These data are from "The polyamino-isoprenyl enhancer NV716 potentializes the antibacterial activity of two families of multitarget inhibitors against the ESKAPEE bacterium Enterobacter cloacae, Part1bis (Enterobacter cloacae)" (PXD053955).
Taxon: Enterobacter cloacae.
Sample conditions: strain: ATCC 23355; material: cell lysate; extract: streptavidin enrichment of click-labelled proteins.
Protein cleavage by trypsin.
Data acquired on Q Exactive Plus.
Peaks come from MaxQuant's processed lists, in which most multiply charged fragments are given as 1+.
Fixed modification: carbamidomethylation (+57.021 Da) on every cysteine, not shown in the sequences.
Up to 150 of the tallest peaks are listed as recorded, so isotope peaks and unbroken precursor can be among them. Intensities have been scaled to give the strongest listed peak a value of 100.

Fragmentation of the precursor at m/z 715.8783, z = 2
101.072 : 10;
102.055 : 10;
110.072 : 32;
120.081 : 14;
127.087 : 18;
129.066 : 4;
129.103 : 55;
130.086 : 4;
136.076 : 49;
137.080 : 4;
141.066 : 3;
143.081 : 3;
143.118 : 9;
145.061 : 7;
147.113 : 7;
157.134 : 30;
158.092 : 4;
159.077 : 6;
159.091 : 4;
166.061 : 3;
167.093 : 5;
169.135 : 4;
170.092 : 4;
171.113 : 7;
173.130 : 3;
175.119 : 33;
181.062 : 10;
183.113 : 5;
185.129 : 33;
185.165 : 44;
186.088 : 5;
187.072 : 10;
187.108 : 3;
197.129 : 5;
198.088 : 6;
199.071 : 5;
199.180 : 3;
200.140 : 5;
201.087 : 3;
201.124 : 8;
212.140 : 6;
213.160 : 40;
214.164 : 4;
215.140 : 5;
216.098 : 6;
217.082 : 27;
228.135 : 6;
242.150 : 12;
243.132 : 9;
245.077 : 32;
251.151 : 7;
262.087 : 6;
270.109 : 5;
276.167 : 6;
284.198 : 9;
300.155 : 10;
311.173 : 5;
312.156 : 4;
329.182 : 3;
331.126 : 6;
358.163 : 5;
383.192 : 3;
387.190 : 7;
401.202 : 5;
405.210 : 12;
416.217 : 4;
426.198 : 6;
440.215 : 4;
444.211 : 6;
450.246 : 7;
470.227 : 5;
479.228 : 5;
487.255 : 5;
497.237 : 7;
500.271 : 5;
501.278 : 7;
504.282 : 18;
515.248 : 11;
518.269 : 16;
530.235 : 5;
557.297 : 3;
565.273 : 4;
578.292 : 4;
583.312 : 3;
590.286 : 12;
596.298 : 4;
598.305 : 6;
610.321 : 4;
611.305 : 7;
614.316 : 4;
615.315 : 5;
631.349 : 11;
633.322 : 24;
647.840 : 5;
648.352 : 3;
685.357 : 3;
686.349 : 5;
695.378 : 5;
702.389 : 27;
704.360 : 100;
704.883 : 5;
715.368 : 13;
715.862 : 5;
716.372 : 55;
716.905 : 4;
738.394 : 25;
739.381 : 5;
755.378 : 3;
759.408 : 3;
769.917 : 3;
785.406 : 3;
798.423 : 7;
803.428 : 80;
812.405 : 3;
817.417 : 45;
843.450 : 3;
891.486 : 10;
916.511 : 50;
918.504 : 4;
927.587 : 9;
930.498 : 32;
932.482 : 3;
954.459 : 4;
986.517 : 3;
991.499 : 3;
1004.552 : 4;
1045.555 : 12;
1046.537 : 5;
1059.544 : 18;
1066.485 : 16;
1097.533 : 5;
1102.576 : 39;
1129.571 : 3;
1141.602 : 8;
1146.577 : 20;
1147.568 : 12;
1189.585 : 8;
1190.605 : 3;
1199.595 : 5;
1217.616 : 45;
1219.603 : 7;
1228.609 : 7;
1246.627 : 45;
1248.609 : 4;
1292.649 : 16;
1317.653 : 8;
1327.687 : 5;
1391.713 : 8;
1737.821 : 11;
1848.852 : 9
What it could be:
- LAGSGELVAEVTER | 99%
PTMs: none
Formula: C60H103N17O23
Mass error: +0.5 ppm
Intensity explained: 35%
Bond coverage: 11 of 13
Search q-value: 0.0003
Observed mass: 1429.742 Da
Order taken from the database: L1-A2, T12-E13
Identified fragments: 175.12 = y1 +R | 405.21 = y3 +TE | 504.28 = y4 +V | 633.32 = y5 +E | 704.36 = y6 +A | 803.43 = y7 +V | 916.51 = y8 +L | 1045.56 = y9 +E | 1102.58 = y10 +G | 1246.63 = y12 +GS | 185.13 = b2 +LA | 242.15 = b3 +G | 329.18 = b4 +S | 515.25 = b6 +GE | 158.09 = y1-NH3 | 487.26 = y4-NH3 | 615.32 = y5-H2O | 686.35 = y6-H2O | 450.25 = y8-NH3^2 | 1228.61 = y12-H2O | 311.17 = b4-H2O | 497.24 = b6-H2O | 610.32 = b7-H2O | 157.13 = a2 | 198.09 = AGS-H2O internal | 216.10 = AGS internal | 284.20 = LVA internal | 300.16 = GEL internal | 331.13 = GSGE internal | 387.19 = SGEL internal | 401.20 = AEVT internal | 102.06 = immonium E